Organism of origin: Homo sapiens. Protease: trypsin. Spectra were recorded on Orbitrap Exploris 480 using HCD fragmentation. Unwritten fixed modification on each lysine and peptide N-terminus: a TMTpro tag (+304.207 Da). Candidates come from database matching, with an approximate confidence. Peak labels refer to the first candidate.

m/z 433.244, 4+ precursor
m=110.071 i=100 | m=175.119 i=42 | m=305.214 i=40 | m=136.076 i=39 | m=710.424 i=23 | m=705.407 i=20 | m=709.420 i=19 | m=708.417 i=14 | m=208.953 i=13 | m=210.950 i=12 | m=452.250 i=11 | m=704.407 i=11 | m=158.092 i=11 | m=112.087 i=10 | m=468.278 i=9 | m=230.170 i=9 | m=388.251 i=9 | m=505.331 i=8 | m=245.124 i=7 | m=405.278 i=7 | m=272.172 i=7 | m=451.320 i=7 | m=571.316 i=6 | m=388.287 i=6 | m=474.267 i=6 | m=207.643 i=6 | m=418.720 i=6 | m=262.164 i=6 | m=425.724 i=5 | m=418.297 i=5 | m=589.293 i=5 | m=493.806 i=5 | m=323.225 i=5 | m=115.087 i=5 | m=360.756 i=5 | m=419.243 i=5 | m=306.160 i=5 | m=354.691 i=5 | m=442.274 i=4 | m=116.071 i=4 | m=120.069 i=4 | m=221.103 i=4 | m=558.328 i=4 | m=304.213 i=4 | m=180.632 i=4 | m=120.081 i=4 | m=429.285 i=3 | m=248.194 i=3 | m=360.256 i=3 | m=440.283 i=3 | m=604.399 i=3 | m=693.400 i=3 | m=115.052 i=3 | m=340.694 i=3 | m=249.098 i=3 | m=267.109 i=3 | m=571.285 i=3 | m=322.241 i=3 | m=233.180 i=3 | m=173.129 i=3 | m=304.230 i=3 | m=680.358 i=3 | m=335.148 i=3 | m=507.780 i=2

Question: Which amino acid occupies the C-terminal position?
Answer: Arginine, written R.

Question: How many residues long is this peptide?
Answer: A total of 8 residues.

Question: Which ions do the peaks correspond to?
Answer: {"175.119": "y1 +R", "304.213": "y2^2 +K", "360.756": "y3^2 +L", "429.285": "y4^2 +H", "493.806": "y5^2 +E", "558.328": "y6^2 +E", "452.250": "b1 +M(+15.99)", "158.092": "y1-NH3", "680.358": "b3-CH4SO", "110.071": "immonium H", "112.087": "immonium R-NH3", "136.076": "immonium Y", "305.214": "intact tag"}

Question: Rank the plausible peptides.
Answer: M(+15.99)YEEHLKR, probability 99%

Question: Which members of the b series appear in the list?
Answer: b1.

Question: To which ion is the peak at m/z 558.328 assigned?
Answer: m/z 558.328 is identified as y6^2, representing the last 6 residues (EEHLKR), charge 2+.

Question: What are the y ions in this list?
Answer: y1, y2, y3, y4, y5 and y6.